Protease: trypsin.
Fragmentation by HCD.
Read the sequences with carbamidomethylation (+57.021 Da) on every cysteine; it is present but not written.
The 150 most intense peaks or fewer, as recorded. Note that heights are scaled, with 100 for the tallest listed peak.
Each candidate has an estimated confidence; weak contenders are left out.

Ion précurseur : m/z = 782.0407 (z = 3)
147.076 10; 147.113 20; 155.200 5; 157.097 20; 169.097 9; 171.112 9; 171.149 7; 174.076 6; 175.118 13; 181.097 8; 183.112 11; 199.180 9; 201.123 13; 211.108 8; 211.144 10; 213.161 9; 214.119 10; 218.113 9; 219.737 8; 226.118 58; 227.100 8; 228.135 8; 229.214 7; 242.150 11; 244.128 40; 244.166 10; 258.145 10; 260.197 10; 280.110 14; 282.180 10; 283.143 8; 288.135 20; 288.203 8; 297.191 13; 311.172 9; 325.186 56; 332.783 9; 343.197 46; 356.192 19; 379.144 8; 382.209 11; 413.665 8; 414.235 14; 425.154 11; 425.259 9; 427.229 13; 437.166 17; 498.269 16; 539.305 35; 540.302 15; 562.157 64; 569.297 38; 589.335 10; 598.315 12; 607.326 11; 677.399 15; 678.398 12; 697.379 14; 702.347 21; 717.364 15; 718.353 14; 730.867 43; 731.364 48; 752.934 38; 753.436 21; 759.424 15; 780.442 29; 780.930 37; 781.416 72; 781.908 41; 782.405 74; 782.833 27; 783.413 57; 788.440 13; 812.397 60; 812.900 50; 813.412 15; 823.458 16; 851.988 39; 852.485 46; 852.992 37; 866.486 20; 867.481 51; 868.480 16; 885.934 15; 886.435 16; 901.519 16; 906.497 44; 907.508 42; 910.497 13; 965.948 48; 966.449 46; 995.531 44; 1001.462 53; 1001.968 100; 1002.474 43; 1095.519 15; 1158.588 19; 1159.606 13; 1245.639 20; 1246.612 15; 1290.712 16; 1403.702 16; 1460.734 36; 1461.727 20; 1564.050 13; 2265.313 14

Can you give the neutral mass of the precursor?
2343.100 Da, where the mass equals 3 times (m/z − 1.00728).

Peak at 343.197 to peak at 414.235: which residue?
Observed difference: 71.038. Matching residue: alanine (A). Residue mass: 71.037.

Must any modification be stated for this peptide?
Yes, this peptide carries carbamylation on the N-terminus.

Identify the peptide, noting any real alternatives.
- [Carbamyl]-LSVACFYGGTSYQSQINHIR (secure, 99%)

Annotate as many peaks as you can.
- 175.118: y1+
- 288.203: y2+
- 425.259: y3+
- 539.305: y4+
- 867.481: y7+
- 995.531: y8+
- 498.269: y8++
- 1158.588: y9+
- 1245.639: y10+
- 1403.702: y12+
- 702.347: y12++
- 1460.734: y13+
- 730.867: y13++
- 812.397: y14++
- 885.934: y15++
- 965.948: y16++
- 1001.462: y17++
- 157.097: b1+
- 244.128: b2+
- 343.197: b3+
- 414.235: b4+
- 382.209: y6-NH3++
- 226.118: b2-H2O+
- 325.186: b3-H2O+
- 171.112: internal VA
- 228.135: internal IN
- 242.150: internal QI
- 258.145: internal SVA
- 356.192: internal QIN
- 379.144: internal ACF
- 731.364: y13++ M+1
- 812.900: y14++ M+1
- 868.480: y7+ M+1
- 886.435: y15++ M+1
- 966.449: y16++ M+1
- 1001.968: y17++ M+1
- 1002.474: y17++ M+2
- 1461.727: y13+ M+1

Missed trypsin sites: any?
There are none.

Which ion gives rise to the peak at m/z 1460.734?
That peak, m/z 1460.734, is y13+: the last 13 residues (GGTSYQSQINHIR), charge 1+.

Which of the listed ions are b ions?
b1, b2, b3 and b4.

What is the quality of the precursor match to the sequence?
Using the theoretical m/z of 782.0428, one obtains an error of -2.7 ppm.